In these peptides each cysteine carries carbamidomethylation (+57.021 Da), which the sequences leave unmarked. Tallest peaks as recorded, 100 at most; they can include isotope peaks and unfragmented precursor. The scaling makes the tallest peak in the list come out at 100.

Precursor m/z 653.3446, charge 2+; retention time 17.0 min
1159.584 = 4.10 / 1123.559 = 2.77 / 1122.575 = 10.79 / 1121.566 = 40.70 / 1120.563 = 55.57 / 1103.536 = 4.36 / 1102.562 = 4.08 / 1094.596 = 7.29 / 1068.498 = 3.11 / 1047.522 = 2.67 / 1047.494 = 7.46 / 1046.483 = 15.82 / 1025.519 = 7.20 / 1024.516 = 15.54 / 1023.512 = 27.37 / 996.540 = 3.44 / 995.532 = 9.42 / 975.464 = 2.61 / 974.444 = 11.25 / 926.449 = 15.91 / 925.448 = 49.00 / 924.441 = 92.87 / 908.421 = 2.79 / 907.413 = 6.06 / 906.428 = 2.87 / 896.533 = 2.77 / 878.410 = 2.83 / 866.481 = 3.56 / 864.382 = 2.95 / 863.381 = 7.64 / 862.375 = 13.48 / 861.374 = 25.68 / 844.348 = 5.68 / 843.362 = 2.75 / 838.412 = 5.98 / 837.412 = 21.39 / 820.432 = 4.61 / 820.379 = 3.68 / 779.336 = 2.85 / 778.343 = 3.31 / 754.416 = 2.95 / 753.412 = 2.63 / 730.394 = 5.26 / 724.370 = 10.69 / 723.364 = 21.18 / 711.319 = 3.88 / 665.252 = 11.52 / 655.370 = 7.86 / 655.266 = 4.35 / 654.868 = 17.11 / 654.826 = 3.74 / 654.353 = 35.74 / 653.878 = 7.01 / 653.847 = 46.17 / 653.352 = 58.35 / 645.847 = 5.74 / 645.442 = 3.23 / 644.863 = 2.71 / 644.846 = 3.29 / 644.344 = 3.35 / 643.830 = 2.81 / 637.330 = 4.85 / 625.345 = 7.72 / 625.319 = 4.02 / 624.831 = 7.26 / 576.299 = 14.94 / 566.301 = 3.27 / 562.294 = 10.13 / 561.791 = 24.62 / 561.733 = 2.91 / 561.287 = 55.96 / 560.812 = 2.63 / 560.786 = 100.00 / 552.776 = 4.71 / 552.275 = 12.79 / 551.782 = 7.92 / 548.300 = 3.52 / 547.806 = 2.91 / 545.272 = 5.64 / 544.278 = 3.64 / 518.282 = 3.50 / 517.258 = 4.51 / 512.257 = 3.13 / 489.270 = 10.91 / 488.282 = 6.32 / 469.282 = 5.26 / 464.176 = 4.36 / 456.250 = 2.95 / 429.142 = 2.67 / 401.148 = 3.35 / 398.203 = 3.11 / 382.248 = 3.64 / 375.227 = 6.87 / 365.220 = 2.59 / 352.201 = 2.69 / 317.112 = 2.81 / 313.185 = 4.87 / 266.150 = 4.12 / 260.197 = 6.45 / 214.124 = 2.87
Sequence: GKPVSNFSNDIK
Reliability: secure
Modified residues: none | Monoisotopic mass: 1304.6725 Da | Precursor mass error: +1.7 ppm | Explained intensity: 65% | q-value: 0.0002 | Neutral mass: 1304.675 Da
Peak identities: 260.20 = y2 | 266.15 = b3-17 | 317.11 = SND internal | 365.22 = b4-17 | 375.23 = y3 | 382.25 = b4 | 398.20 = PVSN internal | 464.18 = FSND internal | 469.28 = b5 | 489.27 = y4 | 512.26 = y9(2+) | 545.27 = PVSNF internal | 551.78 = y10-18(2+) | 552.28 = y10-17(2+) | 552.78 = y10-17(2+) isotope | 560.79 = y10(2+) | 561.29 = y10(2+) isotope | 561.79 = y10(2+) 2nd isotope | 562.29 = y10(2+) 3rd isotope | 566.30 = b6-17 | 576.30 = y5 | 624.83 = y11(2+) | 644.34 = prec-18(2+) | 644.85 = prec-18(2+) isotope | 723.36 = y6 | 724.37 = y6 isotope | 730.39 = b7 | 820.38 = y7-17 | 837.41 = y7 | 838.41 = y7 isotope | 906.43 = y8-18 | 907.41 = y8-17 | 908.42 = y8-17 isotope | 924.44 = y8 | 925.45 = y8 isotope | 926.45 = y8 2nd isotope | 1023.51 = y9 | 1024.52 = y9 isotope | 1025.52 = y9 2nd isotope | 1046.48 = b10 | 1047.49 = b10 isotope | 1102.56 = y10-18 | 1103.54 = y10-17 | 1120.56 = y10 | 1121.57 = y10 isotope | 1122.58 = y10 2nd isotope | 1159.58 = b11

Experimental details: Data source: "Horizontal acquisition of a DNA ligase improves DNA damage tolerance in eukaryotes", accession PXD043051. The sample derives from Adineta vaga. Sample details: material: whole animal soluble protein extract. Peptides were generated by digestion with trypsin. The instrument in this experiment was timsTOF Pro.